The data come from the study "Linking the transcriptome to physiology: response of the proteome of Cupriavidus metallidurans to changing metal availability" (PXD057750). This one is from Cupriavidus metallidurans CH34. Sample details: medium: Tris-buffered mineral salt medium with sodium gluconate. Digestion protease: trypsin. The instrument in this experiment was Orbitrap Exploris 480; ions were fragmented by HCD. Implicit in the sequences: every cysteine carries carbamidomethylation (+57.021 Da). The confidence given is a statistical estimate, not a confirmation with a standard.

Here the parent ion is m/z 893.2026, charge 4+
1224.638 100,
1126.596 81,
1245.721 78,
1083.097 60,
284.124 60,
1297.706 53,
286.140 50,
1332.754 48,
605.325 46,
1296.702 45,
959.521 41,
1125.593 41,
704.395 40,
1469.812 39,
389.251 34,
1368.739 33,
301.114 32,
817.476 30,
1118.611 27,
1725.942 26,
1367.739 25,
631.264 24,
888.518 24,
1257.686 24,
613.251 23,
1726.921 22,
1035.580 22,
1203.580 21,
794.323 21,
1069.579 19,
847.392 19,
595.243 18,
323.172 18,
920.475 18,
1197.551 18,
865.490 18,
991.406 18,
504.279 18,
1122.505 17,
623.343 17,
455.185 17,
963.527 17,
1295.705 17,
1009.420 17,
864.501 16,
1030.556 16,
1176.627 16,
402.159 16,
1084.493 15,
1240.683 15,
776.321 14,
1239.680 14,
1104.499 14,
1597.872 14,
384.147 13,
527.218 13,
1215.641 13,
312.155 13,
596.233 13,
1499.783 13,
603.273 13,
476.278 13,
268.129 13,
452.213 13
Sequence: NDATASAYSQIPDAPAASLGAQHSPLFALVTDTLR, probability 99%
Formula: C156H245N43O53 | Mass error: +0.4 ppm | Share of listed intensity explained: 55% | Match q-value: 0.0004 | Source protein: Transcriptional regulator, GntR family (Rmet_3629, Q1LH75) | Organism: Cupriavidus metallidurans | Measured neutral mass: 3568.781 Da | Order taken from the database: N1-A3, A5-A7, S9-Q10, P12-D13, P15-A17, S18-L19, G20-A21, P25-L26, T33-R35
Explained peaks:
1224.638 100 = y24^2,
1126.596 81 = ?,
1245.721 78 = y11,
1083.097 60 = y21^2,
284.124 60 = PDA internal,
1297.706 53 = ?,
286.140 50 = ?,
1332.754 48 = y12,
605.325 46 = y5,
1296.702 45 = ?,
959.521 41 = ?,
1125.593 41 = ?,
704.395 40 = y6,
1469.812 39 = y13,
389.251 34 = y3,
1368.739 33 = ?,
301.114 32 = b3,
817.476 30 = y7,
1118.611 27 = y22^2,
1725.942 26 = y16,
1367.739 25 = ?,
631.264 24 = b7,
888.518 24 = y8,
1257.686 24 = ?,
613.251 23 = b7-18,
1726.921 22 = ?,
1035.580 22 = y9,
1203.580 21 = ?,
794.323 21 = b8,
1069.579 19 = ?,
847.392 19 = ?,
595.243 18 = ?,
323.172 18 = ?,
920.475 18 = ?,
1197.551 18 = ?,
865.490 18 = ?,
991.406 18 = b10-18,
504.279 18 = y4,
1122.505 17 = b11,
623.343 17 = ?,
455.185 17 = b5-18,
963.527 17 = y18^2,
1295.705 17 = ?,
1009.420 17 = b10,
864.501 16 = ?,
1030.556 16 = ?,
1176.627 16 = ?,
402.159 16 = b4,
1084.493 15 = ?,
1240.683 15 = ?,
776.321 14 = b8-18,
1239.680 14 = ?,
1104.499 14 = b11-18,
1597.872 14 = y14,
384.147 13 = b4-18,
527.218 13 = ?,
1215.641 13 = y24-18^2,
312.155 13 = ?,
596.233 13 = ?,
1499.783 13 = ?,
603.273 13 = a7,
476.278 13 = ?,
268.129 13 = ?,
452.213 13 = PDAPA internal
Probable co-eluting peptide: EGVMAGIGGFGALFELSK, 2+, precursor 891.96. Ions: b3 286.140, y5 623.343, y11 1125.593, y13 1295.705